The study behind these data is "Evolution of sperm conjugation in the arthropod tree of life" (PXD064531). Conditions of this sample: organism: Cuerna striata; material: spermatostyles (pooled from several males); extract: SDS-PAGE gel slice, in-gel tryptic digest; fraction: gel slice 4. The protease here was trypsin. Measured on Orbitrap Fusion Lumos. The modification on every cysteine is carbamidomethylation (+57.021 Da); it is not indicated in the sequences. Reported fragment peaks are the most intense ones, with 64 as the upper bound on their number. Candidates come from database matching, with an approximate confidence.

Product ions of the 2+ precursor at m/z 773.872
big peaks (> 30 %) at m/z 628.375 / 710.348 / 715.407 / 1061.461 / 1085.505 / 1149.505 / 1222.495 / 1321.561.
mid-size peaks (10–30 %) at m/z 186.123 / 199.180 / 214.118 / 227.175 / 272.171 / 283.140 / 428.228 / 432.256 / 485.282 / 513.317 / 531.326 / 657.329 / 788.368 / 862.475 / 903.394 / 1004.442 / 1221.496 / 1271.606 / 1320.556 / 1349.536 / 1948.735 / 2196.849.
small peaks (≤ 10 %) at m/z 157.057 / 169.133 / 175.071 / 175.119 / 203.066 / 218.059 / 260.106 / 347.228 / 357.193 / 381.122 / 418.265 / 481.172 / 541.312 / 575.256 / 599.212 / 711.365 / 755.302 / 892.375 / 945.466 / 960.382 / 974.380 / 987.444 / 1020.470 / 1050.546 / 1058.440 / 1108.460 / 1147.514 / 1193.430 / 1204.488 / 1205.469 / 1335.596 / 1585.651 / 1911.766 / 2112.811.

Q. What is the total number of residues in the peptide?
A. Number of residues: 14.

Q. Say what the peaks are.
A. 175.12 is y1, 272.17 is y2, 485.28 is y4, 657.33 is y6, 788.37 is y7, 903.39 is y8, 1004.44 is y9, 1061.46 is y10, 1221.50 is y11, 1320.56 is y12, 227.18 is b2, 199.18 is a2

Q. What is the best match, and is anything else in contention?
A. LIVCGTDMGDNVPR
Assignment confidence: secure

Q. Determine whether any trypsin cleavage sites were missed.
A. No, none.

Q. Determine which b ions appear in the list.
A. b2.

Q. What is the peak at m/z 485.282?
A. m/z 485.282 is y4: the last 4 residues (NVPR), charge 1+.